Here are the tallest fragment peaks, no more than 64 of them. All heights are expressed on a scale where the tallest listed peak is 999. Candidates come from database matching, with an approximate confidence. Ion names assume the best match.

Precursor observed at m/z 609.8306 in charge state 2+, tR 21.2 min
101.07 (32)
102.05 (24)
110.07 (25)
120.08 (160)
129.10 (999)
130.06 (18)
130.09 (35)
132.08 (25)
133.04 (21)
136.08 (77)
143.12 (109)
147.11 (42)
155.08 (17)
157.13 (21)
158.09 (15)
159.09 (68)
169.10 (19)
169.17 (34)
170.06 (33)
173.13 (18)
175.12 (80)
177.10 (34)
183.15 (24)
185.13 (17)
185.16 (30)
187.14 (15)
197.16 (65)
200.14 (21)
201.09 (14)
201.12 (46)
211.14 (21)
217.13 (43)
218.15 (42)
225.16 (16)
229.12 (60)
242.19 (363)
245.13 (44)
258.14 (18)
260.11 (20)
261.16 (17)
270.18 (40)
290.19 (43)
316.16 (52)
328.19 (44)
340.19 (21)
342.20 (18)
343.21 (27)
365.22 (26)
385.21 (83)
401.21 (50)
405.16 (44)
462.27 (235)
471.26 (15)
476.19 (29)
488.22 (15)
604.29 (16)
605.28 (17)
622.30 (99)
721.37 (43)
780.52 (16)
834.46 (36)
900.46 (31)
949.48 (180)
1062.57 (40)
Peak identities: 120.08: imm F, 129.10: a1, 130.09: y1-NH3, 133.04: imm C(cam), 147.11: y1, 200.14: y2-H2O, 201.12: y2-NH3, 217.13: internal PF-CO, 218.15: y2, 229.12: internal ID, 242.19: a2, 245.13: internal PF, 260.11: internal VC(cam), 270.18: b2, 316.16: internal PFA, 328.19: internal DLV, 342.20: internal IDL, 365.22: y3, 385.21: b3, 405.16: internal C(cam)PF, 462.27: y4, 476.19: internal C(cam)PFA, 488.22: internal DLVC(cam), 605.28: y5-NH3, 622.30: y5, 721.37: y6, 834.46: y7, 949.48: y8, 1062.57: y9
Assignment: (cam)-VIDLVC(cam)PFAK, probability 0.90
Mods: carbamidomethylation on the N-terminus and carbamidomethylation on C6 | Formula: C56H91N13O15S | Calculated monoisotopic mass: 1217.6478 Da | Mass error: -1.0 ppm | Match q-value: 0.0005 | Measured neutral mass: 1217.647 Da | Residues whose order the peaks leave open: none

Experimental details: Protein cleavage by trypsin. The fragmentation method was HCD, and the measurements were made on Q Exactive HF.